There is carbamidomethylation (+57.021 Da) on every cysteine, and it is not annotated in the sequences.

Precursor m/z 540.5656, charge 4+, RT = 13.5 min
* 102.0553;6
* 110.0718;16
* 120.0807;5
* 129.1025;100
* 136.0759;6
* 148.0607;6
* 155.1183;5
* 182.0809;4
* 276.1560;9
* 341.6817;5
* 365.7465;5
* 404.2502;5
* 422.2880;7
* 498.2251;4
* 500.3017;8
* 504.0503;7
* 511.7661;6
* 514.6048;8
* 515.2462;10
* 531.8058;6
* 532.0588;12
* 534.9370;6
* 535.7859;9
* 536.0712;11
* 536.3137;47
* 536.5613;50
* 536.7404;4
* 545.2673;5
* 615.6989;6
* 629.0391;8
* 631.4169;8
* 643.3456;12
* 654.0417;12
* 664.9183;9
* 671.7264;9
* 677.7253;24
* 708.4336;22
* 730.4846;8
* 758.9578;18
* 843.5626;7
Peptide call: KAN[+0.9840]AEKTSGSNVKIVKVKKE (prob. 0.95)
Mods: deamidation on N3 | Error: +0.5 ppm | Share of listed intensity explained: 54% | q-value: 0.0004 | From protein: ATP synthase F(1) complex subunit epsilon, mitochondrial (ATP5F1E, P56381) | Location: 32-51 | Order taken from the database: A4-E5, G9-N11, V12-K13, K16-V17
Peak annotations: y1 (148.0607) | y2 (276.1560) | y3 (404.2502) | y5 (631.4169) | y6 (730.4846) | y6^2 (365.7465) | y7 (843.5626) | y7^2 (422.2880) | y12^2 (664.9183) | y13^2 (708.4336) | y14^2 (758.9578) | y17^3 (615.6989) | y18^3 (654.0417) | y19^3 (677.7253) | b5 (515.2462) | b6 (643.3456) | b11^2 (545.2673) | b5-NH3 (498.2251) | precursor-NH3^4 (536.3137) | E immonium (102.0553) | precursor-NH3^4+i (536.5613)

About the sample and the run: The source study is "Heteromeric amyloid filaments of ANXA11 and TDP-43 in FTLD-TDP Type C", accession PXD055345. Taxon: Homo sapiens. Sample conditions: material: prefrontal cortex, sarkosyl-insoluble filament extract; clinical group: FTLD-TDP type C; extract: sarkosyl-insoluble, chymotrypsin digest; fraction: 2. The proteins were cleaved with chymotrypsin. Spectra were recorded on Q Exactive Plus using HCD fragmentation.